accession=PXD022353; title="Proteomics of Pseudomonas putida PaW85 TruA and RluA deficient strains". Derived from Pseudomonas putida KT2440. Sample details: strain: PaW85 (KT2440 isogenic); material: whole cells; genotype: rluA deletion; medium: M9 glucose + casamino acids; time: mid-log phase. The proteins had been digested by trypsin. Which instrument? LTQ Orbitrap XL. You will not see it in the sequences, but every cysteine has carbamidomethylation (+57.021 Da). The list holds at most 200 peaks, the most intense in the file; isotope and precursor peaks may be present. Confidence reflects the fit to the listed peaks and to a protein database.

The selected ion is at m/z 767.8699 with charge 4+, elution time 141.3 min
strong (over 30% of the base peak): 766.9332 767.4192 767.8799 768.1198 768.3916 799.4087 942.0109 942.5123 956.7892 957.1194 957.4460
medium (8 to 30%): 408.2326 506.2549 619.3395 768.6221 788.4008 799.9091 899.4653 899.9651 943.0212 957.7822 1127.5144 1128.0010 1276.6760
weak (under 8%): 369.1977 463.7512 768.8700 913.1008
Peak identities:
369.1977 y3 +HGR
506.2549 y4 +H
619.3395 y5 +L
408.2326 y7(2+) +PV
799.4087 y14(2+)
899.4653 y16(2+) +SI
913.1008 y24(3+)
956.7892 y25(3+) +M
463.7512 y8-18(2+)
799.9091 y14(2+) isotope
899.9651 y16(2+) isotope
957.1194 y25(3+) isotope
957.4460 y25(3+) 2nd isotope
957.7822 y25(3+) 3rd isotope
Proposed peptide: SIMDMEHGEQISIPGRDIDEPVLHHGR (highly likely)
Modifications: none
Calculated mass: 3067.4604 Da
Precursor error: -3.2 ppm
Share of listed intensity explained: 39%
Bonds covered: 8 of 26
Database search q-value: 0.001
Protein's organism: Pseudomonas putida
Observed mass: 3067.450 Da